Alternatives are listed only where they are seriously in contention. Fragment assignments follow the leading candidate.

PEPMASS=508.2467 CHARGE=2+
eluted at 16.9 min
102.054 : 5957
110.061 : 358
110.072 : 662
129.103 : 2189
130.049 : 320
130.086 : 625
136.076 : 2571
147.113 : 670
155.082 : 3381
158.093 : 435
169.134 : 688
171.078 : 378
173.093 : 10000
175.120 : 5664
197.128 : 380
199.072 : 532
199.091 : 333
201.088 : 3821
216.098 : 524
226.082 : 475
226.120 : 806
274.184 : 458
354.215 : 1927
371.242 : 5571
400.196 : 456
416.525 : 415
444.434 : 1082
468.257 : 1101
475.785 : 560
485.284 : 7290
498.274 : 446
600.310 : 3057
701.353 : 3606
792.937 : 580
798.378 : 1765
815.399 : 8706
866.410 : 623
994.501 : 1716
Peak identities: 175.120 is y1, 274.184 is y2, 371.242 is y3, 485.284 is y4, 600.310 is y5, 701.353 is y6, 815.399 is y7, 201.088 is b2, 158.093 is y1-NH3, 354.215 is y3-NH3, 468.257 is y4-NH3, 798.378 is y7-NH3, 173.093 is a2, 169.134 is internal PV-CO, 197.128 is internal PV, 216.098 is internal NT, 102.054 is imm. E
Candidate peptides:
1. AENTDNPVR (very strong, 99%)
PTMs: none
Monoisotopic mass: 1014.4730 Da
Explained intensity: 76%
Precursor neutral mass: 1014.479 Da

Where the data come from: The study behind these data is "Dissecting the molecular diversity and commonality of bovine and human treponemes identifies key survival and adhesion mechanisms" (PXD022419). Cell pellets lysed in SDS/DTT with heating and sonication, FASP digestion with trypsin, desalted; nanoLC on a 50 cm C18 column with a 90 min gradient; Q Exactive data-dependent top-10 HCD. Sample conditions: material: cell pellet. Peptides were generated by digestion with trypsin. Instrument used: Q Exactive.